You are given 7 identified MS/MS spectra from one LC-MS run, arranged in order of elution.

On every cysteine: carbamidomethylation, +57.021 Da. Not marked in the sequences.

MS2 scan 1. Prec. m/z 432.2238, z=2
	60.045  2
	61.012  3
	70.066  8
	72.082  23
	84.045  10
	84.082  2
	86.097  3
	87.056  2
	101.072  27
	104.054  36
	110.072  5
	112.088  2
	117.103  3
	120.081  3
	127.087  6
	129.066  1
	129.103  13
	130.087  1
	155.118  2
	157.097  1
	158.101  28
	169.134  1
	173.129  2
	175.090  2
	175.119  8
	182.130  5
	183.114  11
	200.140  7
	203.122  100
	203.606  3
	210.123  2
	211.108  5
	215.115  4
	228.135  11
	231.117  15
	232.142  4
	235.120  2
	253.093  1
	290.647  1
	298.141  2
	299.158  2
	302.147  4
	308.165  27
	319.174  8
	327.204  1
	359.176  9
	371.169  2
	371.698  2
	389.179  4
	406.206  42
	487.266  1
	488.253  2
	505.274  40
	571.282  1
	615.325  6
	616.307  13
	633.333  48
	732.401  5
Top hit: MVQVSSGR (confidence 0.99)
Monoisotopic mass: 862.4331 Da
Source protein: Superoxide dismutase 1 copper chaperone (FUG_LOCUS133114, A0A4U9F844)
Measured neutral mass: 862.433 Da
Explained peaks:
mz,ion
175.119,y1+
232.142,y2+
319.174,y3+
406.206,y4+
203.606,y4++
505.274,y5+
633.333,y6+
732.401,y7+
231.117,b2+
359.176,b3+
215.115,y2-NH3+
302.147,y3-NH3+
389.179,y4-NH3+
487.266,y5-H2O+
615.325,y6-H2O+
616.307,y6-NH3+
308.165,y6-H2O++
203.122,a2+
200.140,int. VQ-CO
228.135,int. VQ
327.204,int. VQV
60.045,imm(S)
72.082,imm(V)
84.045,imm(Q-NH3)
101.072,imm(Q)
104.054,imm(M)
112.088,imm(R-NH3)

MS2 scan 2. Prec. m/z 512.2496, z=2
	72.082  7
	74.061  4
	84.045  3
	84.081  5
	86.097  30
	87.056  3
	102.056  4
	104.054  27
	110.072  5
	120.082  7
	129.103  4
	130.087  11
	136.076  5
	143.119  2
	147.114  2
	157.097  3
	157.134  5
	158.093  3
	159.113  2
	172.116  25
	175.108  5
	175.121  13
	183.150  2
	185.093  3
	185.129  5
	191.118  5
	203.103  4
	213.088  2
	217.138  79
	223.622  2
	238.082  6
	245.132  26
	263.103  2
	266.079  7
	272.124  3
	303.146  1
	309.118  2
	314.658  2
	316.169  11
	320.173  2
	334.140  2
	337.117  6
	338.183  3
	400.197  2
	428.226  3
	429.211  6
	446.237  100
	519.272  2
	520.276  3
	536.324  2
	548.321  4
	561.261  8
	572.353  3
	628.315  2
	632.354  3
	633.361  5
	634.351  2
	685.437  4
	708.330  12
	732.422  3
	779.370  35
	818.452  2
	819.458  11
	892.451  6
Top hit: MLAFDPSSR (confidence 0.99)
Monoisotopic mass: 1022.4855 Da
Measured neutral mass: 1022.485 Da
Explained peaks:
mz,ion
175.121,y1+
446.237,y4+
223.622,y4++
561.261,y5+
708.330,y6+
779.370,y7+
892.451,y8+
245.132,b2+
316.169,b3+
158.093,y1-NH3+
428.226,y4-H2O+
429.211,y4-NH3+
217.138,a2+
157.097,int. PS-CO
157.134,int. LA-CO
185.093,int. PS
185.129,int. LA
213.088,int. DP
263.103,int. FD
272.124,int. PSS
334.140,int. AFD
86.097,imm(L/I)
104.054,imm(M)
120.082,imm(F)

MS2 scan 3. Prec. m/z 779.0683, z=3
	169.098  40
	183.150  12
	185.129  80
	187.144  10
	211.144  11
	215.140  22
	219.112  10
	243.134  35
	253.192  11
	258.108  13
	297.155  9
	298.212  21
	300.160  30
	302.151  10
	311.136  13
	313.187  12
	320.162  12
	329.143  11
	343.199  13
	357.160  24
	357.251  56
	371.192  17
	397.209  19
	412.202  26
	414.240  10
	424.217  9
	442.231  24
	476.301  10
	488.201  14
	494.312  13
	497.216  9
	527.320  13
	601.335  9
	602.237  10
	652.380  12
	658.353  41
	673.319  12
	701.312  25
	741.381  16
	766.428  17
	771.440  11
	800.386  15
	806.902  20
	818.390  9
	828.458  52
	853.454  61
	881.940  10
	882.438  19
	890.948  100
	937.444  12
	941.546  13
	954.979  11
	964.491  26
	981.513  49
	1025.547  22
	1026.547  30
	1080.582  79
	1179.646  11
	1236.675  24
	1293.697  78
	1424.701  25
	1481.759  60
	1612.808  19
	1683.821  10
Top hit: ALLEGAPAMGMGGVVQSNGTHPIK (confidence 0.99)
Monoisotopic mass: 2334.1824 Da
Measured neutral mass: 2334.183 Da
Explained peaks:
mz,ion
357.251,y3+
494.312,y4+
652.380,y6+
766.428,y7+
853.454,y8+
981.513,y9+
1080.582,y10+
1179.646,y11+
1236.675,y12+
1293.697,y13+
1481.759,y15+
741.381,y15++
1612.808,y16+
806.902,y16++
890.948,y18++
954.979,y20++
185.129,b2+
298.212,b3+
1683.821,b18+
476.301,y4-H2O+
964.491,y9-NH3+
881.940,y18-H2O++
882.438,y18-NH3++
169.098,int. AP
183.150,int. PI-CO
211.144,int. PI
215.140,int. LE-CO
243.134,int. LE
258.108,int. EGA
297.155,int. GAPA
313.187,int. GGVV
357.160,int. PAMG
371.192,int. LEGA
488.201,int. PAMGM

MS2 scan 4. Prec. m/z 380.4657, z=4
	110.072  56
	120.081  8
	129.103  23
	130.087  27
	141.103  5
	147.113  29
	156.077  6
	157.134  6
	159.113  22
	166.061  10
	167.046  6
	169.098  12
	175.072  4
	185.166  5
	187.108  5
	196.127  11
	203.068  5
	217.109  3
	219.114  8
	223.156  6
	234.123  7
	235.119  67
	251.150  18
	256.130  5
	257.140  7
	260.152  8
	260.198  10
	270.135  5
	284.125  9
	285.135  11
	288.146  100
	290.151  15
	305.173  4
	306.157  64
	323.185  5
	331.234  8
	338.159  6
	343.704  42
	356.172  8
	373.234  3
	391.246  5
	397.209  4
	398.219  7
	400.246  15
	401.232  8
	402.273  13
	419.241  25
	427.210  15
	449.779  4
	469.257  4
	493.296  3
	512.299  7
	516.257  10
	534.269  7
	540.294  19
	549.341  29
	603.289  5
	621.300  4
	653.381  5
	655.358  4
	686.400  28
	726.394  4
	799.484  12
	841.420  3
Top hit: HPAIDSVIHFAALK (confidence 0.99)
Monoisotopic mass: 1517.8354 Da
Source protein: UDP-glucose 4-epimerase (FUG_LOCUS18752, A0A4E9EA64)
Measured neutral mass: 1517.834 Da
Explained peaks:
mz,ion
147.113,y1+
260.198,y2+
331.234,y3+
402.273,y4+
549.341,y5+
686.400,y6+
343.704,y6++
799.484,y7+
400.246,y7++
449.779,y8++
493.296,y9++
235.119,b2+
306.157,b3+
419.241,b4+
534.269,b5+
621.300,b6+
129.103,y1-H2O+
130.087,y1-NH3+
217.109,b2-H2O+
288.146,b3-H2O+
401.232,b4-H2O+
516.257,b5-H2O+
603.289,b6-H2O+
391.246,a4+
141.103,int. PA-CO
159.113,int. SV-CO
169.098,int. PA
175.072,int. DS-CO
187.108,int. SV
203.068,int. DS
219.114,int. FA
223.156,int. IH-CO
251.150,int. IH
257.140,int. HF-CO
285.135,int. HF
290.151,int. FAA
356.172,int. HFA
397.209,int. PAID
398.219,int. IHF
427.210,int. HFAA
469.257,int. IHFA
110.072,imm(H)
120.081,imm(F)

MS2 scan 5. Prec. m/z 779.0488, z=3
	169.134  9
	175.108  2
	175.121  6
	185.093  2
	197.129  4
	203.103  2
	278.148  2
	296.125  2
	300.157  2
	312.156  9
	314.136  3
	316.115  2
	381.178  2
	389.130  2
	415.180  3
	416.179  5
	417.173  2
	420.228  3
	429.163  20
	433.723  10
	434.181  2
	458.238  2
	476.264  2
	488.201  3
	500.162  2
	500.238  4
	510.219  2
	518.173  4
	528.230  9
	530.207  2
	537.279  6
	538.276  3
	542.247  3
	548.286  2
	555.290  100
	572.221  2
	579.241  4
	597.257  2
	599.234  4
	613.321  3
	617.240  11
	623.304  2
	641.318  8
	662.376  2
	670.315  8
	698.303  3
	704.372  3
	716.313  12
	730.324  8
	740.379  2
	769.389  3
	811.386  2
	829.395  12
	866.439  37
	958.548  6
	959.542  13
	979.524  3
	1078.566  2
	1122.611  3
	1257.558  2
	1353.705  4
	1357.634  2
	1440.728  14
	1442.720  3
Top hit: VSDDAEVIPSEDVIPVDPPADR (confidence 0.99)
Monoisotopic mass: 2334.1227 Da
Source protein: Large ribosomal subunit protein mL46 (FUG_LOCUS103973, A0A4E9DUR4)
Measured neutral mass: 2334.125 Da
Explained peaks:
mz,ion
175.121,y1+
458.238,y4+
555.290,y5+
278.148,y5++
670.315,y6+
769.389,y7+
866.439,y8+
433.723,y8++
979.524,y9+
488.201,b5+
617.240,b6+
716.313,b7+
829.395,b8+
1257.558,b12+
537.279,y5-H2O+
599.234,b6-H2O+
698.303,b7-H2O+
811.386,b8-H2O+
169.134,int. PV-CO
185.093,int. PS
197.129,int. PV
296.125,int. PSE-H2O
300.157,int. AEV
312.156,int. PVD
314.136,int. PSE
316.115,int. DAE
381.178,int. DPPA
389.130,int. SDDA
429.163,int. PSED
528.230,int. PSEDV
641.318,int. PSEDVI

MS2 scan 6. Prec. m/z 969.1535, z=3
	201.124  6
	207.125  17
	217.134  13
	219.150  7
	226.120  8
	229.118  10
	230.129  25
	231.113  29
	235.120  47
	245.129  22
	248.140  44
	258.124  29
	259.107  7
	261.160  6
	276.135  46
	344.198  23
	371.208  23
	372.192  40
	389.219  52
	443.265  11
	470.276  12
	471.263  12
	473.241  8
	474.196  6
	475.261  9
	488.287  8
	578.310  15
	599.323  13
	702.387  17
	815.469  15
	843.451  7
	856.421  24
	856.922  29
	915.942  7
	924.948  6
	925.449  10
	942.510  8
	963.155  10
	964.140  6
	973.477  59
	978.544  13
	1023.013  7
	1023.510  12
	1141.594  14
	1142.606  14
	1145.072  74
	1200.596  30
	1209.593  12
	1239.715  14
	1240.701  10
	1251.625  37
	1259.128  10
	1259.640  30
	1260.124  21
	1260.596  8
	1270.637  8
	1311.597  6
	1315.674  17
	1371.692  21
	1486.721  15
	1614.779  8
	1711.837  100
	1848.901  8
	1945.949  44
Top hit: QFLVEPFVPHPQDTEYYININSVR (confidence 0.99)
Monoisotopic mass: 2904.4446 Da
Source protein: ATP citrate synthase (FUG_LOCUS356001, A0A2H3FH63)
Measured neutral mass: 2904.439 Da
Explained peaks:
mz,ion
475.261,y4+
702.387,y6+
815.469,y7+
978.544,y8+
1141.594,y9+
1270.637,y10+
1371.692,y11+
1486.721,y12+
1614.779,y13+
1711.837,y14+
856.421,y14++
1848.901,y15+
924.948,y15++
1945.949,y16+
973.477,y16++
1023.013,y17++
1145.072,y19++
1209.593,y20++
1259.128,y21++
1315.674,y22++
276.135,b2+
389.219,b3+
488.287,b4+
344.198,y3-NH3+
915.942,y15-H2O++
1200.596,y20-H2O++
258.124,b2-H2O+
259.107,b2-NH3+
371.208,b3-H2O+
372.192,b3-NH3+
470.276,b4-H2O+
471.263,b4-NH3+
599.323,b5-H2O+
843.451,b7-H2O+
942.510,b8-H2O+
248.140,a2+
963.155,p-H2O+++
201.124,int. VE-CO
207.125,int. PH-CO
217.134,int. PF-CO
226.120,int. PQ
229.118,int. VE
235.120,int. PH
245.129,int. PF
261.160,int. FL
473.241,int. VEPF
578.310,int. PFVPH
856.922,y14++ 13C
925.449,y15++ 13C
1023.510,y17++ 13C
1142.606,y9+ 13C
1259.640,y21++ 13C

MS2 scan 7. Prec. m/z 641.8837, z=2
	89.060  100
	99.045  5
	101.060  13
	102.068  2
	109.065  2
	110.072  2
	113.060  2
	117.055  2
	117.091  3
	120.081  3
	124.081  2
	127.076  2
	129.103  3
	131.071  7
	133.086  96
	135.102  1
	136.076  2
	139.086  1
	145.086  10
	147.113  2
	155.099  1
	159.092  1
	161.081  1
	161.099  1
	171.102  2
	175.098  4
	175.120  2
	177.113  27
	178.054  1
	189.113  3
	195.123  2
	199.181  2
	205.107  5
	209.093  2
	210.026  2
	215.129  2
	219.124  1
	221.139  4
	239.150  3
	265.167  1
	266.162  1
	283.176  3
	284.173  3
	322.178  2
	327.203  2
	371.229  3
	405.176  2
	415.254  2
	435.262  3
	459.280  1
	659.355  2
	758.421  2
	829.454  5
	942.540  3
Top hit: QVLLAVDFLHK (confidence 0.90)
Monoisotopic mass: 1281.7445 Da
Source protein: calcium/calmodulin-dependent protein kinase (FUG_LOCUS477335, A0A4E9EI19)
Measured neutral mass: 1281.753 Da
Explained peaks:
mz,ion
147.113,y1+
284.173,y2+
659.355,y5+
758.421,y6+
829.454,y7+
942.540,y8+
129.103,y1-H2O+
266.162,y2-H2O+
110.072,imm(H)
120.081,imm(F)

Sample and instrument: Sample source (organism): Fusarium graminearum. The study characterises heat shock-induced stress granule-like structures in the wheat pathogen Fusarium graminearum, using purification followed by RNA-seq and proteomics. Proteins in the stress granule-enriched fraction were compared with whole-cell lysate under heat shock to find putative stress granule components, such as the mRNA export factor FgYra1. Sample conditions: extract: stress granule-enriched fraction. The protein sample was treated with trypsin for digestion. Spectra from Q Exactive.